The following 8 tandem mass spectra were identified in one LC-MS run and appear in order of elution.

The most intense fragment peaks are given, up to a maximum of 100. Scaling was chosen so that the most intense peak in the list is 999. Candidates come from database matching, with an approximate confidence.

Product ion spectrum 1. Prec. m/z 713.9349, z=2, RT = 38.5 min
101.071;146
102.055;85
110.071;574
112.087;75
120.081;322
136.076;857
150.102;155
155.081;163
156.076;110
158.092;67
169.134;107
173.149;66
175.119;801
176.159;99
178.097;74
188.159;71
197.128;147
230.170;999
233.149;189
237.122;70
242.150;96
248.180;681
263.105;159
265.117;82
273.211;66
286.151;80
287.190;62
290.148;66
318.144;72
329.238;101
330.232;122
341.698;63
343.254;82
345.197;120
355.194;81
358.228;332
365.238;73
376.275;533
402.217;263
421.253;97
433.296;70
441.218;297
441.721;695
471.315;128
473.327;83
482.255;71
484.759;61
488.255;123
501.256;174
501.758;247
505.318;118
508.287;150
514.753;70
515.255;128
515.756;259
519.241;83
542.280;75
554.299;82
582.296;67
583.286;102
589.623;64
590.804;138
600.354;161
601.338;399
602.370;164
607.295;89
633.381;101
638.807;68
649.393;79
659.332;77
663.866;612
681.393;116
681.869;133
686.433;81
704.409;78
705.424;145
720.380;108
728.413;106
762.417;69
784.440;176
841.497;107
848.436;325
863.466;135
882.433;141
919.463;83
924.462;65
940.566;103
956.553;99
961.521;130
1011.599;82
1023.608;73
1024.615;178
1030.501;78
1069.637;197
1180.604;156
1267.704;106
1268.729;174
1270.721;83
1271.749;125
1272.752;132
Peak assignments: 175.119 [y1] | 956.553 [y8] | 1069.637 [y9] | 358.228 [b1] | 471.315 [b2] | 600.354 [b3] | 728.413 [b4] | 841.497 [b5] | 940.566 [b6] | 1011.599 [b7] | 158.092 [y1-NH3] | 286.151 [y2-NH3] | 330.232 [a1] | 705.424 [prec-NH3++] | 101.071 [immonium Q] | 102.055 [immonium E] | 112.087 [immonium R-NH3] | 230.170 [intact tag]
Possible peptides:
1. (tmt)-QIEQLVALQR, 0.90

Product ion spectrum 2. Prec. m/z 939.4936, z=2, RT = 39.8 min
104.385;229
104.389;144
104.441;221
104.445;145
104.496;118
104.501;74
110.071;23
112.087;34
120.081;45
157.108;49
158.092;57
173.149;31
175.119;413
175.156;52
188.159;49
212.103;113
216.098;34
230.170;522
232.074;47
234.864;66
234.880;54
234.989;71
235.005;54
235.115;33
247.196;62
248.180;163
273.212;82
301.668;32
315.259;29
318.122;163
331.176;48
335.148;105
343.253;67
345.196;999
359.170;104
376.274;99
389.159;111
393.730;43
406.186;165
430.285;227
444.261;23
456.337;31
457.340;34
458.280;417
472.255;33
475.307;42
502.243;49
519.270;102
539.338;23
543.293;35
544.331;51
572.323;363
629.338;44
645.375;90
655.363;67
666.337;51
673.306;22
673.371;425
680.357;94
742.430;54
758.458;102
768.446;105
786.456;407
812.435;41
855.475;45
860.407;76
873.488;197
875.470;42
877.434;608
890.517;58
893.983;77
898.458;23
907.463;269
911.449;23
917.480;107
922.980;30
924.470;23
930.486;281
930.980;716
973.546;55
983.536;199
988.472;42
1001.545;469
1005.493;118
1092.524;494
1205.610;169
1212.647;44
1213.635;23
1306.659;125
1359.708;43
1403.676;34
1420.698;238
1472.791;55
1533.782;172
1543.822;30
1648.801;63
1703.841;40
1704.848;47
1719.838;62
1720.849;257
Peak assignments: 175.119 [y1] | 335.148 [y2] | 406.186 [y3] | 519.270 [y4] | 666.337 [y5] | 877.434 [y7] | 1005.493 [y8] | 1092.524 [y9] | 1205.610 [y10] | 1306.659 [y11] | 1420.698 [y12] | 1533.782 [y13] | 345.196 [b1] | 458.280 [b2] | 572.323 [b3] | 673.371 [b4] | 786.456 [b5] | 873.488 [b6] | 1001.545 [b7] | 1212.647 [b9] | 1359.708 [b10] | 1472.791 [b11] | 1543.822 [b12] | 157.108 [y1-H2O] | 158.092 [y1-NH3] | 318.122 [y2-NH3] | 389.159 [y3-NH3] | 502.243 [y4-NH3] | 860.407 [y7-NH3] | 988.472 [y8-NH3] | 1403.676 [y12-NH3] | 655.363 [b4-H2O] | 768.446 [b5-H2O] | 855.475 [b6-H2O] | 983.536 [b7-H2O] | 430.285 [a2] | 544.331 [a3] | 645.375 [a4] | 758.458 [a5] | 973.546 [a7] | 930.486 [prec-H2O++] | 930.980 [prec-NH3++] | 212.103 [int(PN)] | 216.098 [int(NT)] | 232.074 [int(AC(cam))] | 359.170 [int(PNF)] | 472.255 [int(PNFL)] | 543.293 [int(PNFLA)] | 112.087 [immonium R-NH3] | 120.081 [immonium F] | 230.170 [intact tag]
Possible peptides:
1. (tmt)-DINTISQPNFLAC(cam)R, 0.99

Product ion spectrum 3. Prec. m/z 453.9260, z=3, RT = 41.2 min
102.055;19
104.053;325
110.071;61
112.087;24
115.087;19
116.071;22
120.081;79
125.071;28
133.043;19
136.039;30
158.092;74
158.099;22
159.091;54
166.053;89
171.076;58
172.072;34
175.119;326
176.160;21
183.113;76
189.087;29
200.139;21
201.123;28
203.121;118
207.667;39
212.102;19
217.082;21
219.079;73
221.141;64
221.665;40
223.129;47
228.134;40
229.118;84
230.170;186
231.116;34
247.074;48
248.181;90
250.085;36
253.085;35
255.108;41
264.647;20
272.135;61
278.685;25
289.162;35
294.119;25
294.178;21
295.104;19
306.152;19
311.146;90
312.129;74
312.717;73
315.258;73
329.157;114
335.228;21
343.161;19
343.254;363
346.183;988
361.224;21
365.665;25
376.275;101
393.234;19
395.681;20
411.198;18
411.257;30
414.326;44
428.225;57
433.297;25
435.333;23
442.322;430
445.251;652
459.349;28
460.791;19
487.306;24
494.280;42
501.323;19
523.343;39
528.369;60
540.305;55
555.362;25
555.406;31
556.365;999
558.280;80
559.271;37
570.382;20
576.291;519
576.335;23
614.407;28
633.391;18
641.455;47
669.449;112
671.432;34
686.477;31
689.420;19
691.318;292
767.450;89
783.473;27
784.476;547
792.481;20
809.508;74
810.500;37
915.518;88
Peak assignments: 175.119 [y1] | 289.162 [y2] | 346.183 [y3] | 445.251 [y4] | 223.129 [y4++] | 576.291 [y5] | 691.318 [y6] | 343.254 [b1] | 442.322 [b2] | 556.365 [b3] | 669.449 [b4] | 784.476 [b5] | 915.518 [b6] | 158.092 [y1-NH3] | 272.135 [y2-NH3] | 329.157 [y3-NH3] | 428.225 [y4-NH3] | 767.450 [b5-NH3] | 315.258 [a1] | 414.326 [a2] | 528.369 [a3] | 641.455 [a4] | 172.072 [int(GN)] | 200.139 [int(NL-CO)] | 201.123 [int(LD-CO)] | 203.121 [int(MV-CO)] | 219.079 [int(DM-CO)] | 228.134 [int(NL)] | 229.118 [int(LD)] | 231.116 [int(MV)] | 247.074 [int(DM)] | 343.161 [int(NLD)] | 104.053 [immonium M] | 112.087 [immonium R-NH3] | 230.170 [intact tag]
Possible peptides:
1. (tmt)-LVNLDMVGNR, 0.99

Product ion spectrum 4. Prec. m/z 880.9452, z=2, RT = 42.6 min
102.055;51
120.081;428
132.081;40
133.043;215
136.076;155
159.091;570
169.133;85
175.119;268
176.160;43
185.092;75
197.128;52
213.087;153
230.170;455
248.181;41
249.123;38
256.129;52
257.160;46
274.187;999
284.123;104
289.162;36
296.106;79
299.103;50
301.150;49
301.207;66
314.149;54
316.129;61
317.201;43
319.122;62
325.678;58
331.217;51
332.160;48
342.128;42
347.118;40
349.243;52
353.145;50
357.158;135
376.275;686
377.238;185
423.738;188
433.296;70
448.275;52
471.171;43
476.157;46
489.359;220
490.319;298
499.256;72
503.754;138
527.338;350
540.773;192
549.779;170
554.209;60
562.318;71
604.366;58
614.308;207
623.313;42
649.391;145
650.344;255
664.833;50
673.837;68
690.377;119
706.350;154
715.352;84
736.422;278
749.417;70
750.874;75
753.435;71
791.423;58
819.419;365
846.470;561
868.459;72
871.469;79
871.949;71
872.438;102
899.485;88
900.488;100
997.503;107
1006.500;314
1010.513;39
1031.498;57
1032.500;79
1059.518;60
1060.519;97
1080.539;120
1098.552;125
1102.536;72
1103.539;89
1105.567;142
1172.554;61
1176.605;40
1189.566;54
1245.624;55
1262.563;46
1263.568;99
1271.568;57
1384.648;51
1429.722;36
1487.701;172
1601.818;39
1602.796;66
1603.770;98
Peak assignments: 175.119 [y1] | 274.187 [y2] | 1271.568 [y11] | 1384.648 [y12] | 377.238 [b1] | 490.319 [b2] | 604.366 [b3] | 1010.513 [b7] | 1487.701 [b11] | 257.160 [y2-NH3] | 349.243 [a1] | 872.438 [prec-NH3++] | 120.081 [immonium F] | 230.170 [intact tag]
Possible peptides:
1. (tmt)-FINSSTMTNFDVR, 0.99
Probably mixed in: (tmt)-AFNQEPDAC(cam)WEC(cam)YSC(cam)IK(tmt)/3 at m/z 879.41, with 376.275 [y1] | 448.275 [b2] | 489.359 [y2] | 562.318 [b3] | 649.391 [y3] | 690.377 [b4] | 736.422 [y4] | 819.419 [b5] | 899.485 [y5] | 1031.498 [b7] | 1059.518 [y6] | 1102.536 [b8] | 1262.563 [b9]

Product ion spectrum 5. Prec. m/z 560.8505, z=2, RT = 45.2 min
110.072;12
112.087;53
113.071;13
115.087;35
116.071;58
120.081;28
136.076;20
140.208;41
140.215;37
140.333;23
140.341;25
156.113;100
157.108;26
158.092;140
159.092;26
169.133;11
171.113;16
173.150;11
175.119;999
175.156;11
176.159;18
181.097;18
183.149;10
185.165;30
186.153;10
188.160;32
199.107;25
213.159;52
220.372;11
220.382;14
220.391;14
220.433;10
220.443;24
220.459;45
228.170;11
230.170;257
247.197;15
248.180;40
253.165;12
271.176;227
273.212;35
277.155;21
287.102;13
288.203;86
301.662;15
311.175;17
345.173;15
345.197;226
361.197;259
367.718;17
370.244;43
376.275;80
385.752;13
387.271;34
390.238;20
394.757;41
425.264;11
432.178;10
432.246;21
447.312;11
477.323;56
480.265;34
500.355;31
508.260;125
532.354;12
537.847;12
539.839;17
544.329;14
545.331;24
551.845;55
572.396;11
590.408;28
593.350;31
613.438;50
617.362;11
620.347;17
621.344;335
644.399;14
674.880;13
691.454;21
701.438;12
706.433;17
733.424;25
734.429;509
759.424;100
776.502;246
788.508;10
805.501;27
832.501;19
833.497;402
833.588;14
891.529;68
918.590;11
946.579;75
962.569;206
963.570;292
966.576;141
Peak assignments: 175.119 [y1] | 288.203 [y2] | 387.271 [y3] | 500.355 [y4] | 613.438 [y5] | 776.502 [y6] | 345.197 [b1] | 508.260 [b2] | 621.344 [b3] | 734.429 [b4] | 833.497 [b5] | 946.579 [b6] | 157.108 [y1-H2O] | 158.092 [y1-NH3] | 271.176 [y2-NH3] | 370.244 [y3-NH3] | 480.265 [a2] | 593.350 [a3] | 706.433 [a4] | 805.501 [a5] | 918.590 [a6] | 551.845 [prec-H2O++] | 185.165 [int(LV-CO)] | 213.159 [int(LV)] | 277.155 [int(YL)] | 390.238 [int(YLL)] | 112.087 [immonium R-NH3] | 136.076 [immonium Y] | 230.170 [intact tag]
Possible peptides:
1. (tmt)-DYLLVLR, 0.99

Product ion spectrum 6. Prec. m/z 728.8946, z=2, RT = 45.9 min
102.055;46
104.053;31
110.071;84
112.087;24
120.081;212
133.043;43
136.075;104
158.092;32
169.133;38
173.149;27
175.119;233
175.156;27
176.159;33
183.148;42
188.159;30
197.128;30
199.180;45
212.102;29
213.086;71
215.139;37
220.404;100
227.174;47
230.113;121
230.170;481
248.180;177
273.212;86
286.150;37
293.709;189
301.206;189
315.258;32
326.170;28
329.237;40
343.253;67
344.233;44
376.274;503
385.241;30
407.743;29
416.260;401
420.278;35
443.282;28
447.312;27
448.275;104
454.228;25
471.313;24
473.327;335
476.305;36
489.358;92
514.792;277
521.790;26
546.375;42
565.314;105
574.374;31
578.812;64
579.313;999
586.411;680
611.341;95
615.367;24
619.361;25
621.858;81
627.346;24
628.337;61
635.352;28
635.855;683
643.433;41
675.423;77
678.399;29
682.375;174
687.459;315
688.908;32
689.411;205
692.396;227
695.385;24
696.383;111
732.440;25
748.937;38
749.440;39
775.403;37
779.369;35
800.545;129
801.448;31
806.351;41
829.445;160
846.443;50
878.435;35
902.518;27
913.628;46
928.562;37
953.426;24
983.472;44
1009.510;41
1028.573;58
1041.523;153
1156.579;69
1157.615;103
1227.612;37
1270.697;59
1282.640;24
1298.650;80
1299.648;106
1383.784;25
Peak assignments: 175.119 [y1] | 416.260 [y3] | 628.337 [y5] | 775.403 [y6] | 846.443 [y7] | 1009.510 [y8] | 1156.579 [y9] | 301.206 [b1] | 448.275 [b2] | 611.341 [b3] | 682.375 [b4] | 829.445 [b5] | 1041.523 [b7] | 158.092 [y1-NH3] | 286.150 [y2-NH3] | 273.212 [a1] | 420.278 [a2] | 801.448 [a5] | 326.170 [int(PDL)] | 454.228 [int(PDLQ)] | 112.087 [immonium R-NH3] | 120.081 [immonium F] | 136.075 [immonium Y] | 230.170 [intact tag]
Possible peptides:
1. (tmt)-AFYAFPDLQR, 0.99

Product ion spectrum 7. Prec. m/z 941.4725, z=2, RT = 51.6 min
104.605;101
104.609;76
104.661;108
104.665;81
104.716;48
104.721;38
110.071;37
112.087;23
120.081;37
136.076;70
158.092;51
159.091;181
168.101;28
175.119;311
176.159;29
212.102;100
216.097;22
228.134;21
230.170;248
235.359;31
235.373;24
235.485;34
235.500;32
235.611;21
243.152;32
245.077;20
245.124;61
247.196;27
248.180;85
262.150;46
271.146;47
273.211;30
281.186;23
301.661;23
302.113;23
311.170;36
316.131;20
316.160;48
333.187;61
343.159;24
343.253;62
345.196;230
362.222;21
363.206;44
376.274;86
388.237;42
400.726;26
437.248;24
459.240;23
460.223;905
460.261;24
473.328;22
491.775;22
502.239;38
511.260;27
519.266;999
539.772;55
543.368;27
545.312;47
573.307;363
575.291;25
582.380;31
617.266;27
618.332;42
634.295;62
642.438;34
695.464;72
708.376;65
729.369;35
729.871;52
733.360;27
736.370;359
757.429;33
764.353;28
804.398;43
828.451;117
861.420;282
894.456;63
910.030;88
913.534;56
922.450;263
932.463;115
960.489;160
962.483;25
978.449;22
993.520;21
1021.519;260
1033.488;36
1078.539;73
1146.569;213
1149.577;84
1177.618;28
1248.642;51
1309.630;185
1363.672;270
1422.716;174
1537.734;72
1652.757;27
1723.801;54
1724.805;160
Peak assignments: 175.119 [y1] | 262.150 [y2] | 333.187 [y3] | 519.266 [y4] | 634.295 [y5] | 733.360 [y6] | 804.398 [y7] | 861.420 [y8] | 960.489 [y9] | 1146.569 [y10] | 1309.630 [y11] | 1422.716 [y12] | 1537.734 [y13] | 345.196 [b1] | 460.223 [b2] | 573.307 [b3] | 736.370 [b4] | 922.450 [b5] | 1021.519 [b6] | 1078.539 [b7] | 1149.577 [b8] | 1248.642 [b9] | 1363.672 [b10] | 158.092 [y1-NH3] | 245.124 [y2-NH3] | 316.160 [y3-NH3] | 502.239 [y4-NH3] | 617.266 [y5-NH3] | 545.312 [a3] | 708.376 [a4] | 894.456 [a5] | 993.520 [a6] | 932.463 [prec-H2O++] | 228.134 [int(VGA)] | 302.113 [int(DW)] | 343.159 [int(GAVD)] | 112.087 [immonium R-NH3] | 136.076 [immonium Y] | 159.091 [immonium W] | 230.170 [intact tag]
Possible peptides:
1. (tmt)-DDIYWVGAVDWASR, 0.99

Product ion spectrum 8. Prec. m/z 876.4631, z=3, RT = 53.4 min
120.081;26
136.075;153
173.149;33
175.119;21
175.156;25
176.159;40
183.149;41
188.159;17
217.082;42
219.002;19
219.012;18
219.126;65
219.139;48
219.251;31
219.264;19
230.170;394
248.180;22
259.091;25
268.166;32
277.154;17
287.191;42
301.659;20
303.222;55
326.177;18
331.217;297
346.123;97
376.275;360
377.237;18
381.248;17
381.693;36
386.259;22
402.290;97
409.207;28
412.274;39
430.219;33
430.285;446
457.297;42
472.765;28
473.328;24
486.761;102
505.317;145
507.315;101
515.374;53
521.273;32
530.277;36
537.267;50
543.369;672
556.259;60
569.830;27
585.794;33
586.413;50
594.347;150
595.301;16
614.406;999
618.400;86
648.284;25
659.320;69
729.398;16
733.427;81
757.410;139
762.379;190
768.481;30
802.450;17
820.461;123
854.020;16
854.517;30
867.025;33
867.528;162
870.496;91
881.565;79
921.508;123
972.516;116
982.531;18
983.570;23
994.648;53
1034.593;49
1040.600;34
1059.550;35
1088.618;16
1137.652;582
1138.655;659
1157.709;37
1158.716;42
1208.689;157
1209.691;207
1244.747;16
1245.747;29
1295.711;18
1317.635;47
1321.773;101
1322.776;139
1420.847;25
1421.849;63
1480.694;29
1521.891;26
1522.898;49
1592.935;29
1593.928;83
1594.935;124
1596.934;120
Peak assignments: 376.275 [y1] | 505.317 [y2] | 618.400 [y3] | 733.427 [y4] | 820.461 [y5] | 921.508 [y6] | 1034.593 [y7] | 377.237 [b1] | 537.267 [b2] | 762.379 [b4] | 972.516 [b6] | 1059.550 [b7] | 1317.635 [b9] | 1480.694 [b10] | 802.450 [y5-H2O] | 120.081 [immonium F] | 136.075 [immonium Y] | 230.170 [intact tag]
Possible peptides:
1. (tmt)-FC(cam)PQPISEEYLLTSDLEK(tmt), 0.99
Probably mixed in: (tmt)-TVLAPGLLYSMK(tmt)/2 at m/z 876.03, with 430.285 [b2] | 507.315 [y2] | 543.369 [b3] | 594.347 [y3] | 614.406 [b4] | 757.410 [y4] | 768.481 [b6] | 870.496 [y5] | 881.565 [b7] | 994.648 [b8] | 1040.600 [y7] | 1137.652 [y8] | 1157.709 [b9] | 1208.689 [y9] | 1244.747 [b10] | 1321.773 [y10] | 1420.847 [y11]

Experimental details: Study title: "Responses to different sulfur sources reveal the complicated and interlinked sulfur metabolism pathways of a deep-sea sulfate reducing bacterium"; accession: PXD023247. Species of origin: Oceanidesulfovibrio marinus. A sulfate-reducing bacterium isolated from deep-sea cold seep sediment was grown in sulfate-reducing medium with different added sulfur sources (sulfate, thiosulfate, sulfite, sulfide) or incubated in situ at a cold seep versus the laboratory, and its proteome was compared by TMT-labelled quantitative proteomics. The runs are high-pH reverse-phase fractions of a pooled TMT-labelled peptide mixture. Sample conditions: run type: fraction series; strain: CS1; material: cells. Peptides were produced with trypsin as the protease. MS/MS on Q Exactive Plus, fragmentation by HCD.